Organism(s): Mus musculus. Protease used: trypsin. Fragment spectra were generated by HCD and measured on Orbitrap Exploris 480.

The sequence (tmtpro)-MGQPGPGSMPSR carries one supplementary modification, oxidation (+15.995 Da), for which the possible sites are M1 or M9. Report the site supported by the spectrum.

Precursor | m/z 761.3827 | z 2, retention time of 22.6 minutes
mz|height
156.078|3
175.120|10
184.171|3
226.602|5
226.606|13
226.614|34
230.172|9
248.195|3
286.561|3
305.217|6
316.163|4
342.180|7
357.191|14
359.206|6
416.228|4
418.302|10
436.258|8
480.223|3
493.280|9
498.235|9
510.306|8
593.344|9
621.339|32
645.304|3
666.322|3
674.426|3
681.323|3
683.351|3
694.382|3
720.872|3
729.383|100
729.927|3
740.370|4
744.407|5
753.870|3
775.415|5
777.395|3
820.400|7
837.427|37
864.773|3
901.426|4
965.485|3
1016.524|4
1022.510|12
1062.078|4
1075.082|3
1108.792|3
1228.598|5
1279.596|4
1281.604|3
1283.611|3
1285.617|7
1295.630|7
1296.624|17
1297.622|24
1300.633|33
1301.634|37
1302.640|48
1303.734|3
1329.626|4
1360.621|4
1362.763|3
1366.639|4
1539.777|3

Supporting ion data: b1 at 436.258, b2 at 493.280 and b3 at 621.339. Fit: M9, not M1. Answer: M9 ((tmtpro)-MGQPGPGSM(ox)PSR).

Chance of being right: 0.99
Fragment annotation: parent-CH4SO++ 729.383 | y9-CH4SO 837.427 | b3 621.339 | y11-CH4SO 1022.510 | y1 175.120 | a3 593.344 | b2 493.280 | b1 436.258 | y3-NH3 342.180 | intact tag 305.217 | y3 359.206 | b5 775.415 | b11-H2O 1329.626 | y9 901.426 | y8-CH4SO 740.370 | b8 1016.524 | y7-CH4SO 683.351 | y10-CH4SO 965.485